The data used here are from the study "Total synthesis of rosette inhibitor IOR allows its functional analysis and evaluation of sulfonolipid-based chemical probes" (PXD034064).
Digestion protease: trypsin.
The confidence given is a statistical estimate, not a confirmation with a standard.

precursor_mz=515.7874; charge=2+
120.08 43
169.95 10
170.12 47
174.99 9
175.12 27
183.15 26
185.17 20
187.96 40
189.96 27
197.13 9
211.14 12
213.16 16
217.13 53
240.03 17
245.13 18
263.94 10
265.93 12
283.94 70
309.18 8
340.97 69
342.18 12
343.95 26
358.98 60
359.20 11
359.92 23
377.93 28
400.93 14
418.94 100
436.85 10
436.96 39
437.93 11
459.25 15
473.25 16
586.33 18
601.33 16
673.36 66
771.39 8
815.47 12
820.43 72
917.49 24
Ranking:
1. LPFSINPSR | 99%
Mods: none
Chemical formula: C47H75N13O13
Error: -0.5 ppm
Explained intensity: 32%
Backbone bonds with an ion: 7 of 8
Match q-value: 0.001
Protein: VWFA domain-containing protein (PTSG_00776, F2TXF8)
Location: 6083-6091
Observed mass: 1029.560 Da
Annotated peaks: F immonium 120.08, y1 175.12, a2 183.15, b2 211.14, y2-NH3 245.13, y3-NH3 342.18, y3 359.20, y8++ 459.25, y4 473.25, y5 586.33, y6 673.36, y7 820.43, y8 917.49